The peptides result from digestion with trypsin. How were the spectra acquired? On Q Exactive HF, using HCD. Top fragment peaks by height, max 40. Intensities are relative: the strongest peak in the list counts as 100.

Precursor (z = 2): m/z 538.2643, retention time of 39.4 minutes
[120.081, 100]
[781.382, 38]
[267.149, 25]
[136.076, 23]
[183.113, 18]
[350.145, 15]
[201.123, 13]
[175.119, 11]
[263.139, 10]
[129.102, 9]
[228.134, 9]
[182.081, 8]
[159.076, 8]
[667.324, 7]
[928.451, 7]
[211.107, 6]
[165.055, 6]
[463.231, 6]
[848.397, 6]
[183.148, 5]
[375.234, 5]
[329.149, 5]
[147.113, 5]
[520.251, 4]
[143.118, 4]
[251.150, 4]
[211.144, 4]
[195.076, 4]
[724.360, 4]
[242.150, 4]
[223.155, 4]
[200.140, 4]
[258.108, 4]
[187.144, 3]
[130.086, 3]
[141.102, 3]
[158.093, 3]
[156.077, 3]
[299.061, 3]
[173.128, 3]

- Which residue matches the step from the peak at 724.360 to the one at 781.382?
  It works out to 57.022, which fits glycine (G) (residue mass 57.021).

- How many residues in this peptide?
  9 residues long.

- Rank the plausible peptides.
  {"FFGGYELSR": "99%"}

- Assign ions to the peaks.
  * 175.119 = y1
* 375.234 = y3
* 724.360 = y6
* 781.382 = y7
* 928.451 = y8
* 158.093 = y1-NH3
* 267.149 = a2
* 173.128 = int LS-CO
* 183.113 = int LS-H2O
* 201.123 = int LS
* 120.081 = immonium F
* 136.076 = immonium Y

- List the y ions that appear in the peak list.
  y1, y3, y6, y7 and y8.

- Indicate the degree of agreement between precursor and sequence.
  The m/z calculates to 538.2640, so the error is +0.6 ppm.

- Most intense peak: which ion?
  The ion observed at m/z 120.081 is immonium F. It represents the immonium ion of phenylalanine.